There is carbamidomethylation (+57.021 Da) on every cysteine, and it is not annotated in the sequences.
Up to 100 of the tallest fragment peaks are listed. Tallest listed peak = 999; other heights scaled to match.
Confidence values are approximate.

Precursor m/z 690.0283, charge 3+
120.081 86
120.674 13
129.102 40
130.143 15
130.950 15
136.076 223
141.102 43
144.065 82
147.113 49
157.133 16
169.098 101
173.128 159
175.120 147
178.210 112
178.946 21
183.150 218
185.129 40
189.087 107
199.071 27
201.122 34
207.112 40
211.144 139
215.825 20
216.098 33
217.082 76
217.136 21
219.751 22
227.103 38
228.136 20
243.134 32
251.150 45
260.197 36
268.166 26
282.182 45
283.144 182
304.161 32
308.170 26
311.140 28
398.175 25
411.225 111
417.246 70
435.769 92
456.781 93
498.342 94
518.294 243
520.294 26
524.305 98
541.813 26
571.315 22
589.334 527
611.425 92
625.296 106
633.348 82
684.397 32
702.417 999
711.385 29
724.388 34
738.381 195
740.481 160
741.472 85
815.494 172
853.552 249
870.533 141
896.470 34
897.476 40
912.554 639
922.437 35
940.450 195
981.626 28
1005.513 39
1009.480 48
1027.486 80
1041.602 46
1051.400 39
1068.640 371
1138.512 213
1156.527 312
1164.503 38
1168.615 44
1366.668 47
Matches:
#1 DTTGIHLW(ox)SEPILATLER - fairly high, 90%
Chemical formula: C92H146N24O30 | Calculated monoisotopic mass: 2067.0637 Da | Precursor error: -0.3 ppm | Cleavages seen: 13 of 17 | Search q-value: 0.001 | Stretches of unproven order: D1-T2, T3-H6
Fragment assignments: y6 at 702.417, y8 at 912.554, y5 at 589.334, b10 at 1156.527, y4 at 518.294, internal-PI-CO at 183.150, b10-H2O at 1138.512, b7 at 738.381, b8 at 940.450, y7 at 815.494, y1 at 175.120, internal-PI at 211.144, a2 at 189.087, b6 at 625.296, y8^2 at 456.781, b9 at 1027.486, b2 at 217.082, y3 at 417.246, b9-H2O at 1009.480, b12 at 1366.668, y9 at 1041.602, internal-IH at 251.150, internal-LA at 185.129, internal-EP at 227.103, b8-H2O at 922.437, y2 at 304.161, internal-LE at 243.134, b2-H2O at 199.071, internal-GIH at 308.170, internal-LA-CO at 157.133

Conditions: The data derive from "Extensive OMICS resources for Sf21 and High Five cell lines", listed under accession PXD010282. The study covers Spodoptera frugiperda and Trichoplusia ni. Experimental condition: strain: High Five; material: cells; extract: tryptic peptides, high pH reversed-phase prefractionated; method: MaxQuant Andromeda peak list, HCD FTMS. Proteins were digested with trypsin. Fragments with a clear isotope pattern were recalculated as singly charged ions.